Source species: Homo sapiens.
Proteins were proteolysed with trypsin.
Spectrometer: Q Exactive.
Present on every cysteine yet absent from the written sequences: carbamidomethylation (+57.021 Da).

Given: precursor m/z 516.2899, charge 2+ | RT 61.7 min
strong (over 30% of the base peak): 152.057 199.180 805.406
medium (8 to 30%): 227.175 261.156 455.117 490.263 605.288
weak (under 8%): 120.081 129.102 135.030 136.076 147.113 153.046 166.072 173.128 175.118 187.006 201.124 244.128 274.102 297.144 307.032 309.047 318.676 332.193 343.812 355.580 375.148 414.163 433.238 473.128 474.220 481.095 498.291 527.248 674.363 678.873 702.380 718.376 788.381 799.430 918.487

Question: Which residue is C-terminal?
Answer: Lysine, symbol K.

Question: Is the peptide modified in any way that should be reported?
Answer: No reportable modification.

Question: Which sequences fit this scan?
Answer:
  LISLDGTANK 0.99

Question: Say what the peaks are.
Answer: 147.113 y1 | 261.156 y2 | 332.193 y3 | 433.238 y4 | 490.263 y5 | 605.288 y6 | 718.376 y7 | 805.406 y8 | 918.487 y9 | 227.175 b2 | 129.102 y1-H2O | 244.128 y2-NH3 | 788.381 y8-NH3 | 199.180 a2 | 173.128 int(IS-CO) | 201.124 int(IS) | 274.102 int(DGT)

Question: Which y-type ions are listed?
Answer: y1, y2, y3, y4, y5, y6, y7, y8 and y9.

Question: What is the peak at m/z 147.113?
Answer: m/z 147.113 represents y1, namely the last residue (K), charge 1+.